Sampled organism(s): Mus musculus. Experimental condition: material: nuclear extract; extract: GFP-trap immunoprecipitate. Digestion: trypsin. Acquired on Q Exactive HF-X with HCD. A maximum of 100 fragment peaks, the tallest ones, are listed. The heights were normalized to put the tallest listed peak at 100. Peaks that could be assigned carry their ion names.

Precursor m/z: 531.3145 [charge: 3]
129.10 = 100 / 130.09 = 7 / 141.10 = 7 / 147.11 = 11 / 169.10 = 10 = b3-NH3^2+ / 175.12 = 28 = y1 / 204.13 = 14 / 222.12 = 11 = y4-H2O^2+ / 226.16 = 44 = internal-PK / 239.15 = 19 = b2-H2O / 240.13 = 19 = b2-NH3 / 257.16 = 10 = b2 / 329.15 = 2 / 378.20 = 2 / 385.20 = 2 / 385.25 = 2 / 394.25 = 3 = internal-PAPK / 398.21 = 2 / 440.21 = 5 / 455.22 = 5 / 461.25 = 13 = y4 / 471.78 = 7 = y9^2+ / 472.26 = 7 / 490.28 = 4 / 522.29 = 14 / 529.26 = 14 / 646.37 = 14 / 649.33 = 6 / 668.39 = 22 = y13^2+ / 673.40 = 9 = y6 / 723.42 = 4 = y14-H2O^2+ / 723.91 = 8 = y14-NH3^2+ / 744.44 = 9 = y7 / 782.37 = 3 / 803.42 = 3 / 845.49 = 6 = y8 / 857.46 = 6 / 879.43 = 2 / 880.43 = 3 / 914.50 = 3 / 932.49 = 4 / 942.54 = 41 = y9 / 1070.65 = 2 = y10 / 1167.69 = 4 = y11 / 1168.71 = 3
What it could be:
#1 KQPAPKPTALVTQGR, very strong
Monoisotopic mass: 1590.9206 Da | Explained intensity: 52% | Protein: Mediator of DNA damage checkpoint protein 1 (Mdc1, Q5PSV9) | Precursor neutral mass: 1590.922 Da | Order not fixed by the main ion series: K1-Q2, P3-A4, L10-V11, T12-G14